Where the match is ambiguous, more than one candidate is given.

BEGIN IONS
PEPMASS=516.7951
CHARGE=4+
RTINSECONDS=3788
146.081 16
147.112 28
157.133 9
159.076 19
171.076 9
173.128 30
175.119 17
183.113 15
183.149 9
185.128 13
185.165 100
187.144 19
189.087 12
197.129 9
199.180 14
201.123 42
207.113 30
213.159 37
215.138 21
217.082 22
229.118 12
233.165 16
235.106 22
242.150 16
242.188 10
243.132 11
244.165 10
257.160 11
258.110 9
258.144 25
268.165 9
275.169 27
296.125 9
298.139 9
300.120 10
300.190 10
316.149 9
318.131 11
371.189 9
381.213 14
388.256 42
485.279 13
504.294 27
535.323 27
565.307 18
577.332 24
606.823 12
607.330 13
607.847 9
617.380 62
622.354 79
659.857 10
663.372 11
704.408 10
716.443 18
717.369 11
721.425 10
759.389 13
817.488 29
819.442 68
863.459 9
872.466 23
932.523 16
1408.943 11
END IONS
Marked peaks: y1 (147.11); y2 (275.17); y3 (388.26); y4 (535.32); y4++ (268.17); y5 (622.35); y6 (721.43); b2 (159.08); b7 (759.39); b8 (872.47); b10++ (565.31); y2-H2O (257.16); y2-NH3 (258.14); y6-NH3 (704.41); b7-H2O++ (371.19); b12-H2O++ (663.37); a3 (244.17)
Proposed sequence: SALKETEIKEITVSFLQK
Reliability: 0.99
Other possibilities: none found
Mods: none
Molecular formula: C93H158N22O30
Calculated monoisotopic mass: 2063.1514 Da
Bonds covered: 10 of 17
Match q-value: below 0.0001
Protein match: Hyaluronan mediated motility receptor (HMMR, O75330)
Observed mass: 2063.151 Da
Probably co-isolated: TDTVLILCR, 2+, precursor 517.29. Ions: y1 (175.12); b2 (217.08); b3 (318.13); y4 (504.29); y5 (617.38); y6 (716.44); y7 (817.49); y8 (932.52)

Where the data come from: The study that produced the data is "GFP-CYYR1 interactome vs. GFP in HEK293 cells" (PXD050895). Species of origin: Homo sapiens. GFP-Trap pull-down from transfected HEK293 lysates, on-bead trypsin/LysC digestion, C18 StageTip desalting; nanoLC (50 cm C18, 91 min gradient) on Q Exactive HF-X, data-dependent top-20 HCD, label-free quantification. Experimental condition: strain: HEK293; material: cell lysate; extract: GFP-Trap affinity pull-down. Enzyme used for proteolysis: trypsin. The measurements used Q Exactive HF-X as the mass spectrometer and HCD for fragmentation.